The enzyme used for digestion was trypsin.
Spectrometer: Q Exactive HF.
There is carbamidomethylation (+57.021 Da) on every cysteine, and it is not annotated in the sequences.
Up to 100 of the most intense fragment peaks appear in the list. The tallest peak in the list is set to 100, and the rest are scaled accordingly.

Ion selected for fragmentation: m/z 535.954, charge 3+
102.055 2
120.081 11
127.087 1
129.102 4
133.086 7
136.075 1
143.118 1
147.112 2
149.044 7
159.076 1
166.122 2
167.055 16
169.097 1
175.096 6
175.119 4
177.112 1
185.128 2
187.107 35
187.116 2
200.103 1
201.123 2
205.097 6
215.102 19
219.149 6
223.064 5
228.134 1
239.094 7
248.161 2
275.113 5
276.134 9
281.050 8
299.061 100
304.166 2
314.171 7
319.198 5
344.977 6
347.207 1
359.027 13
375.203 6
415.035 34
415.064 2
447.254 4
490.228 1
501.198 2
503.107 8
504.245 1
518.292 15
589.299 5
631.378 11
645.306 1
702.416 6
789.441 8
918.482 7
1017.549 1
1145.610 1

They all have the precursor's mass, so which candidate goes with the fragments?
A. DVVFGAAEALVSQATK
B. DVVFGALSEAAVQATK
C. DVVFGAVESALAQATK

Answer: C (DVVFGAVESALAQATK). The b and y ions that match come to 9 for A, 9 for B and 14 for C.

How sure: 0.99
Labelled peaks:
immonium E	102.06
immonium F	120.08
y1-H2O	129.10
y1	147.11
a2	187.11
b2	215.10
internal-GAV	228.13
y2	248.16
internal-FGA	276.13
internal-VFG	304.17
b3	314.17
y3	319.20
internal-VFGA	375.20
y4	447.25
y5	518.29
b6	589.30
y6	631.38
y7	702.42
y8	789.44
y9	918.48
y10	1017.55
y12	1145.61